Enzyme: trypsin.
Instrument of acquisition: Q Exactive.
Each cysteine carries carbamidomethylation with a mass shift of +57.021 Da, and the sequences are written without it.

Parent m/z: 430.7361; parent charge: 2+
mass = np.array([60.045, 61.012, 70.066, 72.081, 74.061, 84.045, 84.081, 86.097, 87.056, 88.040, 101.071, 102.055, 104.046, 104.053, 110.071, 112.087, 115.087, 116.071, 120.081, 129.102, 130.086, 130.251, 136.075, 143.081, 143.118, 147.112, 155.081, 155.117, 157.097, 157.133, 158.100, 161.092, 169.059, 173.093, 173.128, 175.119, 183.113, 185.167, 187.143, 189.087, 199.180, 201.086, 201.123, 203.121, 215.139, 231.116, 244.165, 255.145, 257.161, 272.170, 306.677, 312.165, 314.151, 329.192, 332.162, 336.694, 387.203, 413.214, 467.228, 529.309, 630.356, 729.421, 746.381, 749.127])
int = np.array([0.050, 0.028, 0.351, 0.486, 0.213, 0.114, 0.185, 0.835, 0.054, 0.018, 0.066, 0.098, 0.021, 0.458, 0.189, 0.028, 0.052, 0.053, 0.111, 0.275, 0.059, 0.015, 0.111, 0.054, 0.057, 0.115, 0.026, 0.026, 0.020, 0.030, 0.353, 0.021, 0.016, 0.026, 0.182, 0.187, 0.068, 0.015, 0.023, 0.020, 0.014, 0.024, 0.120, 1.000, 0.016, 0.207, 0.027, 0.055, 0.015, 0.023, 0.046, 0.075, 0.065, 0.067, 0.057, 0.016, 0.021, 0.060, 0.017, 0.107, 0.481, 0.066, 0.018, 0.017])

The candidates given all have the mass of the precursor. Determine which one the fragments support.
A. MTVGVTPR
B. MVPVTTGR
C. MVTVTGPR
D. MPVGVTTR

Option C. Matched b and y ions: 5 for A, 4 for B, 8 for C and 2 for D.

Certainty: 99%
Identified fragments: 203.12 (a2+); 72.08 (imm V); 630.36 (y6+); 104.05 (imm M); 70.07 (imm P); 74.06 (imm T); 231.12 (b2+); 175.12 (y1+); 173.13 (internal-VT-CO); 201.12 (internal-VT); 529.31 (y5+); 312.17 (y3-NH3+); 183.11 (internal-VT-H2O); 329.19 (y3+); 729.42 (y7+); 314.15 (b3-H2O+); 413.21 (b4-H2O+); 332.16 (b3+); 255.15 (y2-NH3+); 306.68 (y6-H2O++); 112.09 (imm R-NH3); 155.08 (internal-GP); 272.17 (y2+)